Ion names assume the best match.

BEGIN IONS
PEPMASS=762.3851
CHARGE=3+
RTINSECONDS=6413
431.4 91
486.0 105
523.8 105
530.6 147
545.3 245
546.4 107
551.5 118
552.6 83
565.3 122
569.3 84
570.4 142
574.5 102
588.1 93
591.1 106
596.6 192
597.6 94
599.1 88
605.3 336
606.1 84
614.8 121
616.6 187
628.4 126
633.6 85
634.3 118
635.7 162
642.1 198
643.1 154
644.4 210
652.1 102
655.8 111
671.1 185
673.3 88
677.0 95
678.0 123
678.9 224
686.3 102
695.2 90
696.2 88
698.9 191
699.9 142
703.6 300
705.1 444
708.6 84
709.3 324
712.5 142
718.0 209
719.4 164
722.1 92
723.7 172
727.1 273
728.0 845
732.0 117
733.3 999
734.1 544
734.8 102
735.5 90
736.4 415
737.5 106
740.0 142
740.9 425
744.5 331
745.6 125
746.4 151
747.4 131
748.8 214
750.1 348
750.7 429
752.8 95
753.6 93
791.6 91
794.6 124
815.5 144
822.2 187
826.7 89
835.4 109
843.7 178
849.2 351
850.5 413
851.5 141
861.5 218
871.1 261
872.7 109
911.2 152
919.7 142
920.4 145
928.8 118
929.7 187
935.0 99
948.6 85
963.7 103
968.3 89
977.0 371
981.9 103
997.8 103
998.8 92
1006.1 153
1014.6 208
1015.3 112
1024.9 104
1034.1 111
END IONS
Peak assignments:
ion	m/z
y5	545.3
y7 +SA	703.6
y8 +F	850.5
y12++	652.1
y13++ +D	709.3
b16++	871.1
b18++ +VI	977.0
y5 iso1	546.4
y8 iso1	851.5
Top hit: IK(cm)VGDPAEDFGTFFSAVIDAK
Confidence: 60%
Other contenders: -

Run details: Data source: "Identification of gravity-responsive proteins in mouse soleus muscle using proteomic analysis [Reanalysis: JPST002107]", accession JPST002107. The sample was obtained from Mus musculus. The proteins underwent trypsin digestion. The fragmentation method was CID, and the measurements were made on LTQ Orbitrap Elite. Fragment m/z values are accurate only to about 0.5.